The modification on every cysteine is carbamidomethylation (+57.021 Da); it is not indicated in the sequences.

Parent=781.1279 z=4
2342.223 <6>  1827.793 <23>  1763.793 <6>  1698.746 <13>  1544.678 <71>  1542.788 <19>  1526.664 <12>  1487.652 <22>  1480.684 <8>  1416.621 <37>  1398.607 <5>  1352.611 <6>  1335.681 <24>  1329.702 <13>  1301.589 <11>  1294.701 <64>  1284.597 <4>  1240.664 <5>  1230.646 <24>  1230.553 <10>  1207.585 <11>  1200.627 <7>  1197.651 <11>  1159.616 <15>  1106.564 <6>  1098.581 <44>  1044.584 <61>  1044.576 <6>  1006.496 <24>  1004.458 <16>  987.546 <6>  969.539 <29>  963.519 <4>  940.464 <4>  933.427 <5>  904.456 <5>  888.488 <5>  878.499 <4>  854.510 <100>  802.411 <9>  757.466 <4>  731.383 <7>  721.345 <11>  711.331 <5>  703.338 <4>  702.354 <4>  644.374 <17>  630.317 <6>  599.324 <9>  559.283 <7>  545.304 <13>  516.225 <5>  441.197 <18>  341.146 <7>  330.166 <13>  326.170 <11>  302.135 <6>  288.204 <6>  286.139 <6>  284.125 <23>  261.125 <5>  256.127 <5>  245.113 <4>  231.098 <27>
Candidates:
#1 IM(+15.99)VHSHPDAPEADAGPGEPVEDPIVQELR 0.99
PTMs: oxidation on M2; Chemical formula: C134H209N37O47S; Mass error: +0.1 ppm; Intensity explained: 63%; Bonds covered: 19 of 28; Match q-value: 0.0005; Source protein: N-acetylglucosaminyl-diphospho-decaprenol L-rhamnosyltransferase (wbbL2, A0ABY3YWM8); Residues: 117-145; Protein's organism: Streptomyces rimosus; Neutral mass: 3120.482 Da; Stretches of unproven order: I1-M2, V3-H6, P7-D8, P10-E11, P16-G17, Q26-E27, L28-R29
Peak identities:
2342.223 <6>(unknown)  1827.793 <23>(b18+)  1763.793 <6>(b18-CH4SO+)  1698.746 <13>(b17+)  1544.678 <71>(b15+)  1542.788 <19>(unknown)  1526.664 <12>(b15-H2O+)  1487.652 <22>(b14+)  1480.684 <8>(b15-CH4SO+)  1416.621 <37>(b13+)  1398.607 <5>(b13-H2O+)  1352.611 <6>(unknown)  1335.681 <24>(unknown)  1329.702 <13>(unknown)  1301.589 <11>(b12+)  1294.701 <64>(y11+)  1284.597 <4>(unknown)  1240.664 <5>(unknown)  1230.646 <24>(unknown)  1230.553 <10>(b11+)  1207.585 <11>(unknown)  1200.627 <7>(unknown)  1197.651 <11>(y10+)  1159.616 <15>(unknown)  1106.564 <6>(unknown)  1098.581 <44>(y9+)  1044.584 <61>(unknown)  1044.576 <6>(unknown)  1006.496 <24>(unknown)  1004.458 <16>(b9+)  987.546 <6>(unknown)  969.539 <29>(y8+)  963.519 <4>(unknown)  940.464 <4>(b9-CH4SO+)  933.427 <5>(b8+)  904.456 <5>(unknown)  888.488 <5>(unknown)  878.499 <4>(unknown)  854.510 <100>(y7+)  802.411 <9>(unknown)  757.466 <4>(y6+)  731.383 <7>(unknown)  721.345 <11>(b6+)  711.331 <5>(unknown)  703.338 <4>(b6-H2O+)  702.354 <4>(unknown)  644.374 <17>(y5+)  630.317 <6>(unknown)  599.324 <9>(y10++)  559.283 <7>(unknown)  545.304 <13>(y4+)  516.225 <5>(unknown)  441.197 <18>(internal-PVED)  341.146 <7>(internal-DAGP)  330.166 <13>(unknown)  326.170 <11>(internal-EPV)  302.135 <6>(unknown)  288.204 <6>(y2+)  286.139 <6>(unknown)  284.125 <23>(internal-PDA)  261.125 <5>(b2+)  256.127 <5>(unknown)  245.113 <4>(unknown)  231.098 <27>(unknown)

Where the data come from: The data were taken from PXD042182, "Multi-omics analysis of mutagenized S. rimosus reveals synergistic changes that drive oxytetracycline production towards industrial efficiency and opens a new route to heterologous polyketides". The origin of the sample is Streptomyces rimosus subsp. rimosus. Sample details: material: cells. The sample was digested using trypsin. The instrument used was Q Exactive HF. Note that fragments of known charge are reported as if singly charged.